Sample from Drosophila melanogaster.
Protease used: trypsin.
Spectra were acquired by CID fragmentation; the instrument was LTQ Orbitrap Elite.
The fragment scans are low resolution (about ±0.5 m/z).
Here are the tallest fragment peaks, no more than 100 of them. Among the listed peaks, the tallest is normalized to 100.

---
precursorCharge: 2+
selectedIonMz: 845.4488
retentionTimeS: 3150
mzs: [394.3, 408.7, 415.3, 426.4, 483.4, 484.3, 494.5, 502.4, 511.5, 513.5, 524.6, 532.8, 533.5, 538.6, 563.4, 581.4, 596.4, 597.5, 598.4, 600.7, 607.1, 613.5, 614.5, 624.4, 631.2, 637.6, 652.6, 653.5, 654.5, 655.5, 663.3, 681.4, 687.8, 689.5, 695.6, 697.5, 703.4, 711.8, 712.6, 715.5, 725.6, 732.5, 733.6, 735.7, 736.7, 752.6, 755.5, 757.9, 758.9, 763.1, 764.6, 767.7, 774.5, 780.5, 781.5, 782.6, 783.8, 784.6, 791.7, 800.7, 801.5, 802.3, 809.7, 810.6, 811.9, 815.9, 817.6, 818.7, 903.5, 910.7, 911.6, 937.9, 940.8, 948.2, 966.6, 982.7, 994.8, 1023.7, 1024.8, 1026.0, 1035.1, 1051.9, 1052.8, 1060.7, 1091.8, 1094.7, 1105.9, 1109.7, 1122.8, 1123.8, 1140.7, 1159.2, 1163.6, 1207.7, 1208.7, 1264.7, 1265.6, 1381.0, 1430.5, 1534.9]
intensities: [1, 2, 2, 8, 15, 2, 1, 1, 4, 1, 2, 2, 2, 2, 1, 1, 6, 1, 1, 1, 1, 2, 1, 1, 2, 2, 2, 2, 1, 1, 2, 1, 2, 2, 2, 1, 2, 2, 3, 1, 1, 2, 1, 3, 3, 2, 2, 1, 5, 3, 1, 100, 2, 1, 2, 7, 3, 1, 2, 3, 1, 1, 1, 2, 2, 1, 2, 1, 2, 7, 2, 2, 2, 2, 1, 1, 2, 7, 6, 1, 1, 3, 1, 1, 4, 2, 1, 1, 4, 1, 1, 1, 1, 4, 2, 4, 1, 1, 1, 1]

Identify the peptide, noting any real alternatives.
GVPGQEVIQGEIGPPGR
Conf.: very high, 99%

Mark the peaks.
y4 (426.4), y5 (483.4), y5 isotope (484.3), y6 (596.4), y6 isotope (597.5), a8 (752.6), y15++ (767.7), y8 (782.6), y9 (910.7), y9 isotope (911.6), y10 (1023.7), y10 isotope (1024.8), y11 (1122.8), y11 isotope (1123.8), b12 (1207.7), b12 isotope (1208.7), b13 (1264.7), b13 isotope (1265.6)

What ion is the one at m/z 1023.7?
m/z 1023.7 is identified as y10, representing the last 10 residues (IQGEIGPPGR), charge 1+.

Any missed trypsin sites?
None.

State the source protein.
Viking, isoform A (vkg, Q9VMV5), residues 805 to 821.